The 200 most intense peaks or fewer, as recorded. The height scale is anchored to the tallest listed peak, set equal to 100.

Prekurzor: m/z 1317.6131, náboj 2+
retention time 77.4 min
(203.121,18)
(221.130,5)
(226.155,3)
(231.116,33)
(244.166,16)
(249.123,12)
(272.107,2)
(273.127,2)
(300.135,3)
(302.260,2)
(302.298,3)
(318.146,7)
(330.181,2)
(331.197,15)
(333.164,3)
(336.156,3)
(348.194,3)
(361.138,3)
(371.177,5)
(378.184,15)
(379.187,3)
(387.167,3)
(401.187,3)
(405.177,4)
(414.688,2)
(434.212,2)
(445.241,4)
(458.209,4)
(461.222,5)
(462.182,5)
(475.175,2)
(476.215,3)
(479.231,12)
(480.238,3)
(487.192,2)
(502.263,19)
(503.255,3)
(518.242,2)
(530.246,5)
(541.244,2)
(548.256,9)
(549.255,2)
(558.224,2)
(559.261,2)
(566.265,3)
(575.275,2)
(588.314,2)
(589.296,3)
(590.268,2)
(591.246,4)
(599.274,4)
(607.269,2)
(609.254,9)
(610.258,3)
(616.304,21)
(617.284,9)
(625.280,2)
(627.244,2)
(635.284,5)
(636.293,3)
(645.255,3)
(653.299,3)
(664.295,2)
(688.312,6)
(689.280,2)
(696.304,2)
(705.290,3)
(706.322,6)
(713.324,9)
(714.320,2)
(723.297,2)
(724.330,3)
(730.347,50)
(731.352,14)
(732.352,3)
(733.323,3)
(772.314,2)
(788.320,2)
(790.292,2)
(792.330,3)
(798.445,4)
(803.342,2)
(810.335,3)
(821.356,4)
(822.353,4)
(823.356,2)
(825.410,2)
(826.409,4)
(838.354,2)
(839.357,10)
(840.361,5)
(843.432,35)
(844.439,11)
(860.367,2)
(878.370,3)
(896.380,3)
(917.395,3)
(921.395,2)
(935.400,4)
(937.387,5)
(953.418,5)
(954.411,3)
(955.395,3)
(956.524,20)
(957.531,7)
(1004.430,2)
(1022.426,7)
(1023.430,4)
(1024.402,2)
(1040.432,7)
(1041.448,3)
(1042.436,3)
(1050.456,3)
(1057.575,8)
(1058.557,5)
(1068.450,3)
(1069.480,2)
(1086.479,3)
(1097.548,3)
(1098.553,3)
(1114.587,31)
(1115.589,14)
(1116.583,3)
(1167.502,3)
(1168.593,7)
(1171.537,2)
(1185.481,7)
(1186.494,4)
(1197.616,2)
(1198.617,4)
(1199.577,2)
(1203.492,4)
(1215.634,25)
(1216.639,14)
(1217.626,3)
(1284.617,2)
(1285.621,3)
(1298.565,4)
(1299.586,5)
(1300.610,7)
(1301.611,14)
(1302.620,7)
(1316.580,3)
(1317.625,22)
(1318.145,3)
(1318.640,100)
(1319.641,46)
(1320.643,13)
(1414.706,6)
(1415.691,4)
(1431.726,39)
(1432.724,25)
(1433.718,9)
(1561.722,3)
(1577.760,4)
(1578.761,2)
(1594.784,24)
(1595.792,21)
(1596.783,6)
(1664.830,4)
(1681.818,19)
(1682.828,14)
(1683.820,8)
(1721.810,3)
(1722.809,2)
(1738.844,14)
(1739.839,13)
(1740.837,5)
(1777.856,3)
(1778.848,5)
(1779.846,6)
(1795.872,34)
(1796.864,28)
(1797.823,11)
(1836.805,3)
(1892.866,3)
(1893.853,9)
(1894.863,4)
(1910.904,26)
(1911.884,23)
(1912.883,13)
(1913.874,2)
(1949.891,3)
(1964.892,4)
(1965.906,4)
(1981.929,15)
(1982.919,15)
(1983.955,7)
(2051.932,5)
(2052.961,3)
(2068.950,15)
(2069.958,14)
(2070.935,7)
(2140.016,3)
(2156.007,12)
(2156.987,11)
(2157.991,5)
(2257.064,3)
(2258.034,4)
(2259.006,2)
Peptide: MVFTSSADGGSYICTGTLLNNGNSPK 0.99
Mods: none | Calculated monoisotopic mass: 2633.2102 Da | Mass error: +0.6 ppm | Stretches of unproven order: M1-V2, I13-C14, P25-K26
Explained peaks:
| m/z | ion |
|---|---|
| 730.347 | y7 |
| 1431.726 | y14 |
| 843.432 | y8 |
| 1795.872 | y18 |
| 231.116 | b2 |
| 1114.587 | y11 |
| 1796.864 | y18 M+1 |
| 1910.904 | y19 |
| 1215.634 | y12 |
| 1432.724 | y14 M+1 |
| 1594.784 | y15 |
| 616.304 | y6 |
| 1595.792 | y15 M+1 |
| 956.524 | y9 |
| 1681.818 | y16 |
| 502.263 | y5 |
| 203.121 | a2 |
| 244.166 | y2 |
| 1982.919 | y20 M+1 |
| 378.184 | b3 |
| 2068.950 | y21 |
| 1981.929 | y20 |
| 331.197 | y3 |
| 1301.611 | y13-NH3 |
| 1216.639 | y12 M+1 |
| 2069.958 | y21 M+1 |
| 1738.844 | y17 |
| 731.352 | y7 M+1 |
| 1115.589 | y11 M+1 |
| 1682.828 | y16 M+1 |
| 1739.839 | y17 M+1 |
| 479.231 | b4 |
| 2156.007 | y22 |
| 249.123 | internal FT |
| 844.439 | y8 M+1 |
| 839.357 | b8 |
| 1893.853 | y19-NH3 |
| 548.256 | b5-H2O |
| 1433.718 | y14 M+2 |
| 713.324 | y7-NH3 |
| 1057.575 | y10 |
| 1683.820 | y16 M+2 |
| 957.531 | y9 M+1 |
| 1040.432 | b11 |
| 1302.620 | y13-NH3 M+1 |
| 318.146 | internal ICT |
| 1185.481 | b12-H2O |
| 1022.426 | b11-H2O |
| 1596.783 | y15 M+2 |
| 1414.706 | y14-NH3 |
| 1779.846 | y18-NH3 M+1 |
| 706.322 | b7-H2O |
| 1778.848 | y18-NH3 |
| 1740.837 | y17 M+2 |
| 635.284 | b6-H2O |
| 461.222 | b4-H2O |
| 840.361 | b8 M+1 |
| 2051.932 | y21-NH3 |
| 221.130 | internal FT-CO |
| 1186.494 | b12-H2O M+1 |
| 445.241 | y4 |
| 1577.760 | y15-NH3 |
| 1198.617 | y12-NH3 |
| 599.274 | y6-NH3 |
| 1203.492 | b12 |
| 935.400 | b10-H2O |
| 1023.430 | b11-H2O M+1 |
| 826.409 | y8-NH3 |
| 1964.892 | y20-NH3 |
| 1298.565 | b13-H2O |
| 1894.863 | y19-NH3 M+1 |
| 821.356 | b8-H2O |
| 1965.906 | y20-NH3 M+1 |
| 822.353 | b8-H2O M+1 |
| 1721.810 | y17-NH3 |
| 1777.856 | y18-H2O |
| 566.265 | b5 |
| 653.299 | b6 |
| 724.330 | b7 |
| 2257.064 | y23 |
| 1892.866 | y19-H2O |
| 1097.548 | y11-NH3 |
| 336.156 | internal FTS |
| 379.187 | b3 M+1 |
| 732.352 | y7 M+2 |
| 636.293 | b6-H2O M+1 |
| 878.370 | b9-H2O |
| 226.155 | y2-H2O |
| 300.135 | internal ICT-H2O |
| 361.138 | internal SSAD |
| 896.380 | b9 |
| 1098.553 | y11-NH3 M+1 |
| 480.238 | b4 M+1 |
| 348.194 | internal VFT |
| 1116.583 | y11 M+2 |
| 823.356 | b8-H2O M+2 |
| 1722.809 | y17-NH3 M+1 |
| 1578.761 | y15-NH3 M+1 |
| 1197.616 | y12-H2O |
| 549.255 | b5-H2O M+1 |
| 330.181 | internal VFT-H2O |

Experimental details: For digestion, trypsin was used. Setup: Q Exactive HF-X, HCD.